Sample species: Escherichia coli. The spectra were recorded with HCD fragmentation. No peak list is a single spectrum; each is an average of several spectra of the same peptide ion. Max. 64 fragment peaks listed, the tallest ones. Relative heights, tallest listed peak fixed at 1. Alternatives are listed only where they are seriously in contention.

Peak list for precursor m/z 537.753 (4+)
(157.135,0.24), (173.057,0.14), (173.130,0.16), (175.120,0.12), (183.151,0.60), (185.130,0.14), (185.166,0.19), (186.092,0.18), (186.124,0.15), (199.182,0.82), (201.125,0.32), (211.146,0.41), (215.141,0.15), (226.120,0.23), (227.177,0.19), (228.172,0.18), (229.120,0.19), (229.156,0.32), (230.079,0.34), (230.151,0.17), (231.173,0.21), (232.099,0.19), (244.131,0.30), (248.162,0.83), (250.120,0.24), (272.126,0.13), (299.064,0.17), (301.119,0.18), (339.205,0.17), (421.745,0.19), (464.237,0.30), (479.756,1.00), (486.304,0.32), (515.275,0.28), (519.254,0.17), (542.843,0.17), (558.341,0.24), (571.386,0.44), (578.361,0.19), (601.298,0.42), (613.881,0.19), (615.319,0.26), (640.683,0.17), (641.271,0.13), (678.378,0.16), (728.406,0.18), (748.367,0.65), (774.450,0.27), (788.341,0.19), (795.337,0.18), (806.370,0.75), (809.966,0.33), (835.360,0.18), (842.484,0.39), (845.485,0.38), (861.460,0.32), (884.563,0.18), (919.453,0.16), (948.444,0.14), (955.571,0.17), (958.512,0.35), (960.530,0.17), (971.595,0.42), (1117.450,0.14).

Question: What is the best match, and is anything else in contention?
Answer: DGVYHCLICDAPLFHSETK
Match confidence: confident, 99%
Next best: n/a

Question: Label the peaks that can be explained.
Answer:
- 173.06: b2
- 230.15: y2-H2O
- 244.13: a3
- 248.16: y2
- 272.13: b3
- 464.24: y4
- 479.76: y8 2+
- 515.28: y9 2+
- 601.30: y5
- 748.37: y6
- 788.34: b7
- 861.46: y7
- 958.51: y8

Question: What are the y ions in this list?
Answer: y2, y4, y5, y6, y7, y8 and y9.